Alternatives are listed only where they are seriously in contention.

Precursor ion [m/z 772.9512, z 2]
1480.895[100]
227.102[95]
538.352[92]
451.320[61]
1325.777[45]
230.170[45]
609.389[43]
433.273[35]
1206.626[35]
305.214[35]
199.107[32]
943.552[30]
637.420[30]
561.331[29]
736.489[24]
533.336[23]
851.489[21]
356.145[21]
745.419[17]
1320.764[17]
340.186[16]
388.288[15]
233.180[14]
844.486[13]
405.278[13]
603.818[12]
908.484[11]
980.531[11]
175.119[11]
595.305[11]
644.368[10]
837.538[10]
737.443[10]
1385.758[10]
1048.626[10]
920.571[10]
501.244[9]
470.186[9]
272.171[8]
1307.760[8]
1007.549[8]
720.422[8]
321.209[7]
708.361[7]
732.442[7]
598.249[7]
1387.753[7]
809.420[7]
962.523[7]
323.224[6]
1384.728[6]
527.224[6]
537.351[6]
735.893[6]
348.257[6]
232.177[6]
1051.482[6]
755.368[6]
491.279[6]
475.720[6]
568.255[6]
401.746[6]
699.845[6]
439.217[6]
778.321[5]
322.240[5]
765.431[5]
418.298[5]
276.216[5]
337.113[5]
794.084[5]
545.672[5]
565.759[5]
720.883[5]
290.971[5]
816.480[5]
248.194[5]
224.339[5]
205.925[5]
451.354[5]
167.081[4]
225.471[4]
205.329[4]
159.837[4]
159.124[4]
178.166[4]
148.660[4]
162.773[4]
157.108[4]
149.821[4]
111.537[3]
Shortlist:
1. (+304.21)-QQM(+15.99)TVVSK(+304.21) | very high, 99%
Error: -0.7 ppm; Matched intensity: 36%; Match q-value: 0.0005
Assignments:
  305.21 cleaved tag
  405.28 a1
  433.27 b1
  451.32 y1
  533.34 a2
  538.35 y2
  561.33 b2
  637.42 y3
  644.37 b3-CH4SO
  708.36 b3
  736.49 y4
  745.42 b4-CH4SO
  809.42 b4
  837.54 y5
  844.49 b5-CH4SO
  908.48 b5
  920.57 y6-CH4SO
  943.55 b6-CH4SO
  1007.55 b6
  1048.63 y7-CH4SO

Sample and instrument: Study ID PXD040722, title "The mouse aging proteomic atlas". The sample was prepared from Mus musculus. Conditions of this sample: strain: C57BL/6J; genotype: wild type; mixed in run: ages 6, 15, 24 and 30 months. Protein digestion was performed with trypsin. The instrument in this experiment was Orbitrap Fusion Lumos.